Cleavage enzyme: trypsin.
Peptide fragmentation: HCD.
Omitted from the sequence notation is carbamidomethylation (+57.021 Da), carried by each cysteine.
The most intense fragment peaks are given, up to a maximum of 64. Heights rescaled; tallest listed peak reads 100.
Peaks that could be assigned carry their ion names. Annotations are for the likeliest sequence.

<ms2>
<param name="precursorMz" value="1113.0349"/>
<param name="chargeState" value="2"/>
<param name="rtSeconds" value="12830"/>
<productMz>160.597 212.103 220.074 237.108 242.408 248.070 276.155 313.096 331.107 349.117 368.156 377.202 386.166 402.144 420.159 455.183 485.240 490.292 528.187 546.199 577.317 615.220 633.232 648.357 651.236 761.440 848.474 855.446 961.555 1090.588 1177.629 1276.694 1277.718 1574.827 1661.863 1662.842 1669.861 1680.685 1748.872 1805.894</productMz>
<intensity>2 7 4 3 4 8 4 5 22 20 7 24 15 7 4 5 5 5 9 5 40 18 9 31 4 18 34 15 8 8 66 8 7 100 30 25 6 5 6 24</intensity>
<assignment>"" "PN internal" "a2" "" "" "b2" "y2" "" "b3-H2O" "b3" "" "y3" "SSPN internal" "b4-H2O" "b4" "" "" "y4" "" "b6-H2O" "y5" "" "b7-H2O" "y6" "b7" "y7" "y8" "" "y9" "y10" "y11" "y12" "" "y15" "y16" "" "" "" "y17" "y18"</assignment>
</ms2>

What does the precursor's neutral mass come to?
2224.055 Da, obtained as 2 × (m/z − 1.00728).

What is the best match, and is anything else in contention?
CSTAGSSPNSVSELSLASLTEK
Conf.: near certain, 99%

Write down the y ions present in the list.
y2, y3, y4, y5, y6, y7, y8, y9, y10, y11, y12, y15, y16, y17 and y18.

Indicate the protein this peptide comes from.
Cytospin-B (SPECC1, Q5M775), residues 355 to 376.